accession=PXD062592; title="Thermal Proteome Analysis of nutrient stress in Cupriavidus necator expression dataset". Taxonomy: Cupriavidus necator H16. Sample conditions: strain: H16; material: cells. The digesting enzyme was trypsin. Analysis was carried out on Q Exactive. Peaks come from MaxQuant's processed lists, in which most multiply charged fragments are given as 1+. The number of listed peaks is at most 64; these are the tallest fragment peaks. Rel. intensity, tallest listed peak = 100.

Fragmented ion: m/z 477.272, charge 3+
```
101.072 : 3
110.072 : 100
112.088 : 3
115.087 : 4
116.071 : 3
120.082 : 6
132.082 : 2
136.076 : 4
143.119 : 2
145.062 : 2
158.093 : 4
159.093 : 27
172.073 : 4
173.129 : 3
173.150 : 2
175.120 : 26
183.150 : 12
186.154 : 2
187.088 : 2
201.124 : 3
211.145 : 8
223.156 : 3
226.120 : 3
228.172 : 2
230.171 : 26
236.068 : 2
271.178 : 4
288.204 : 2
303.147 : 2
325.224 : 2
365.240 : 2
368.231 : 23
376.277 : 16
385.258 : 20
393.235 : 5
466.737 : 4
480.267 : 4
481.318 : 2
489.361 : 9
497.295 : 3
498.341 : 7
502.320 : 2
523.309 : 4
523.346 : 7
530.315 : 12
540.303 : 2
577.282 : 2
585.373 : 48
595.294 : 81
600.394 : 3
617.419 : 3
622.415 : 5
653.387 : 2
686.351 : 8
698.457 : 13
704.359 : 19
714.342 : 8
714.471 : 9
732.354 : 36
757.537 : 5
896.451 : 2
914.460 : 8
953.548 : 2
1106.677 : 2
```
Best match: [TMT6plex]-YSDHISLPIR
Probability: 99%
Cleavages seen: 9 of 9; Organism: Cupriavidus necator
Peak labels:
```
101.072 : 3 ?
110.072 : 100 imm. H
112.088 : 3 imm. R-NH3
115.087 : 4 ?
116.071 : 3 ?
120.082 : 6 ?
132.082 : 2 ?
136.076 : 4 imm. Y
143.119 : 2 ?
145.062 : 2 ?
158.093 : 4 y1-NH3
159.093 : 27 ?
172.073 : 4 ?
173.129 : 3 int(IS-CO)
173.150 : 2 ?
175.120 : 26 y1
183.150 : 12 int(LP-CO)
186.154 : 2 ?
187.088 : 2 ?
201.124 : 3 int(IS)
211.145 : 8 int(LP)
223.156 : 3 ?
226.120 : 3 ?
228.172 : 2 ?
230.171 : 26 cleaved tag
236.068 : 2 ?
271.178 : 4 y2-NH3
288.204 : 2 y2
303.147 : 2 ?
325.224 : 2 ?
365.240 : 2 a1
368.231 : 23 y3-NH3
376.277 : 16 ?
385.258 : 20 y3
393.235 : 5 b1
466.737 : 4 b6²⁺
480.267 : 4 b2
481.318 : 2 y4-NH3
489.361 : 9 ?
497.295 : 3 ?
498.341 : 7 y4
502.320 : 2 ?
523.309 : 4 ?
523.346 : 7 ?
530.315 : 12 ?
540.303 : 2 ?
577.282 : 2 b3-H2O
585.373 : 48 y5
595.294 : 81 b3
600.394 : 3 ?
617.419 : 3 ?
622.415 : 5 ?
653.387 : 2 ?
686.351 : 8 ?
698.457 : 13 y6
704.359 : 19 a4
714.342 : 8 b4-H2O
714.471 : 9 ?
732.354 : 36 b4
757.537 : 5 ?
896.451 : 2 ?
914.460 : 8 b6-H2O
953.548 : 2 ?
1106.677 : 2 ?
```